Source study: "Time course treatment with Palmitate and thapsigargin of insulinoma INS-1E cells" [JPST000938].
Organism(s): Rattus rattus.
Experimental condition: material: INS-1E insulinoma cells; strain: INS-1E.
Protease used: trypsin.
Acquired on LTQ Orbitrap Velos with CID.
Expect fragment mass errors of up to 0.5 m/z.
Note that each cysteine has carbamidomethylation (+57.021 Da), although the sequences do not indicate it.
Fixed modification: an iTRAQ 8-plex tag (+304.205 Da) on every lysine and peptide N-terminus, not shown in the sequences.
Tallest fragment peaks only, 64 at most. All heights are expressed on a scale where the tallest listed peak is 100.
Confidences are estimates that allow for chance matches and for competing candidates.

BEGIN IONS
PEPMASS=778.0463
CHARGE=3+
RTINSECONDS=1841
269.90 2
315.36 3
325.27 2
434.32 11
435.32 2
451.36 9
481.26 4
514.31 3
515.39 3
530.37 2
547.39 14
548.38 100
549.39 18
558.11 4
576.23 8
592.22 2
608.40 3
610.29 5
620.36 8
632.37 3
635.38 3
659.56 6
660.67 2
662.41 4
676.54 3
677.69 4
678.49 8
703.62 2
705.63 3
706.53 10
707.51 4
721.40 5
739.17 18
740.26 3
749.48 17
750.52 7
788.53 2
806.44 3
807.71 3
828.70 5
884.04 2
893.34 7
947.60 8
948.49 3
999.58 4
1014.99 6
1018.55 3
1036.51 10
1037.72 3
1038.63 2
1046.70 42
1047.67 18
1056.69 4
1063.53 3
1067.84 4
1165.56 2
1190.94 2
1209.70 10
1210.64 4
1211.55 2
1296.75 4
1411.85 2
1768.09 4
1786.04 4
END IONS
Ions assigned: 451.36 y1 +K, 548.38 y2 +P, 806.44 y4 +EE, 1036.51 y6 +DD, 434.32 b1 +E, 620.36 b3 +GE, 749.48 b4 +E, 947.60 b6 +PT, 1046.70 b7 +V, 1209.70 b8 +Y, 1296.75 b9 +S, 1411.85 b10 +D, 706.53 b10++, 530.37 y2-H2O, 659.56 y3-H2O, 788.53 y4-H2O, 884.04 b13-H2O++, 435.32 b1 M+1, 549.39 y2 M+1, 660.67 y3-H2O M+1, 750.52 b4 M+1, 948.49 b6 M+1, 1047.67 b7 M+1, 1210.64 b8 M+1
Candidate: EGEEPTVYSDDEEPK [99%]
Modifications: only the fixed ones; Formula: C86[13C]14H154N22[15N]2O39; Monoisotopic mass: 2331.1215 Da; Precursor mass error: -1.9 ppm; Matched intensity: 64%; Bonds covered: 11 of 14; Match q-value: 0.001; Measured neutral mass: 2331.117 Da; Order not fixed by the main ion series: G2-E3, P5-T6